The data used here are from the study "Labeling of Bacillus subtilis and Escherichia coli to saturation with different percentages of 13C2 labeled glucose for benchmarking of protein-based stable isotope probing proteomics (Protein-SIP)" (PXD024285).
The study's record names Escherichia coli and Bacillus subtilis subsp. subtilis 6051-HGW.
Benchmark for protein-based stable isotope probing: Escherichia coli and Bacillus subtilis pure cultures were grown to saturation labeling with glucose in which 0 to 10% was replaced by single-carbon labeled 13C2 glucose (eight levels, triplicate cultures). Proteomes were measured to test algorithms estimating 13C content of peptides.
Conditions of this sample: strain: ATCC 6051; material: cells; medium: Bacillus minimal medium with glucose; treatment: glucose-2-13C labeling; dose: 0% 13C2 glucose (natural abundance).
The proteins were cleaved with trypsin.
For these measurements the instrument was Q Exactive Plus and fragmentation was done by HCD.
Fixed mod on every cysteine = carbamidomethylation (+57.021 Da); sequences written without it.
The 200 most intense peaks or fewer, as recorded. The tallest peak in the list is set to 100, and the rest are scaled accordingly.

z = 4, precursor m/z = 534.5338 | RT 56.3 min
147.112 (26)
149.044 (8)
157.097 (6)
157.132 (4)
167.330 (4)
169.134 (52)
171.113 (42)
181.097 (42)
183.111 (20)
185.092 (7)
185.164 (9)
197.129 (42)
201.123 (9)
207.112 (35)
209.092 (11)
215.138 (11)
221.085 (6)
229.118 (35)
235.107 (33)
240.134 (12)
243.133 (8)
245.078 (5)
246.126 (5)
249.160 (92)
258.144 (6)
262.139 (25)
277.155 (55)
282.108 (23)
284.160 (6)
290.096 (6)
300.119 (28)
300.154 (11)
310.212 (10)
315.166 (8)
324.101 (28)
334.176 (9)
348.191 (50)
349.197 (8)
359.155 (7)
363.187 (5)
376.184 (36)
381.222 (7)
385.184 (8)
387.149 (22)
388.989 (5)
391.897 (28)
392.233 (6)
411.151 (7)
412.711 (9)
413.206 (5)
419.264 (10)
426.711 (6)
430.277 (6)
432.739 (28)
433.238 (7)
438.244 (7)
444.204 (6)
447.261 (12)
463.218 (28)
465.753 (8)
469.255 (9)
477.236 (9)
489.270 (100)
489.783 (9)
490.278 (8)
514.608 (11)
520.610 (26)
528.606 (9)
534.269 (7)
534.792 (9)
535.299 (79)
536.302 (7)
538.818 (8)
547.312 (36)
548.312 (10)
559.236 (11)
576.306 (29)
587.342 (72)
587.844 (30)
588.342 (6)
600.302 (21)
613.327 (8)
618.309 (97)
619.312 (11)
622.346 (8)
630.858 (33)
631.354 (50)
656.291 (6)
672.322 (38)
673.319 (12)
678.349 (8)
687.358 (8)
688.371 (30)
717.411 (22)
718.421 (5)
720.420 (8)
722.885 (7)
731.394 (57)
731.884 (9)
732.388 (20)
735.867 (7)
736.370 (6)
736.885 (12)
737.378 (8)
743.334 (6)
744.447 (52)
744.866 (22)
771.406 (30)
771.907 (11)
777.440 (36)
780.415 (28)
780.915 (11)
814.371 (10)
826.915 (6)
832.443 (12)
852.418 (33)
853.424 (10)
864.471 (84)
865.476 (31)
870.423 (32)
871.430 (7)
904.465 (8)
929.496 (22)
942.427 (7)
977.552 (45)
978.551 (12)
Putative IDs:
1. IYAVEPSDSPVLSGGKPGPHK	0.99
Modifications: none | Elemental formula: C96H151N25O30 | Monoisotopic mass: 2134.1059 Da | Explained intensity: 42% | Cleavages seen: 16 of 20 | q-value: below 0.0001 | From protein: Cysteine synthase (cysK, P37887) | Order taken from the database: I1-Y2, G15-P17, P19-H20
Ion assignments: a2 = 249.160; y9 = 864.471; y12²⁺ = 587.342; b2 = 277.155; b3 = 348.191; y10 = 977.552; y8 = 777.440; y13²⁺ = 630.858; y9 isotope = 865.476; y14²⁺ = 688.371; y16-H2O²⁺ = 771.406; y12²⁺ isotope = 587.844; b5 = 576.306; internal PSD = 300.119; y9²⁺ = 432.739; internal YAVE = 463.218; y16²⁺ = 780.415; y12³⁺ = 391.897; y1 = 147.112; y16³⁺ = 520.610; internal PSD-H2O = 282.108; internal PSDS = 387.149; y10 isotope = 978.551; b4 = 447.261; internal LSG-H2O = 240.134; y16²⁺ isotope = 780.915; y16-H2O²⁺ isotope = 771.907; internal AVE = 300.154; a4 = 419.264; a5 = 548.312; internal PVL = 310.212; internal YAV = 334.176; y15²⁺ = 731.884; y7 = 720.420; y11²⁺ = 538.818; b3 isotope = 349.197; internal LSGG = 315.166; y13-NH3²⁺ = 622.346; y4 = 438.244; y3 = 381.222; y15-H2O²⁺ = 722.885; y9²⁺ isotope = 433.238; internal SPV = 284.160; y12³⁺ isotope = 392.233; internal LSG = 258.144; y12²⁺ 2nd isotope = 588.342; internal VEPS = 413.206
Probable co-eluting peptide: LDEKGEPTLELNDK/3 at m/z 534.27, with b2 = 229.118; y2 = 262.139; y3 = 376.184; y4 = 489.270; y5 = 618.309; b6 = 672.322; y6 = 731.394; y7 = 832.443; b8 = 870.423; y8 = 929.496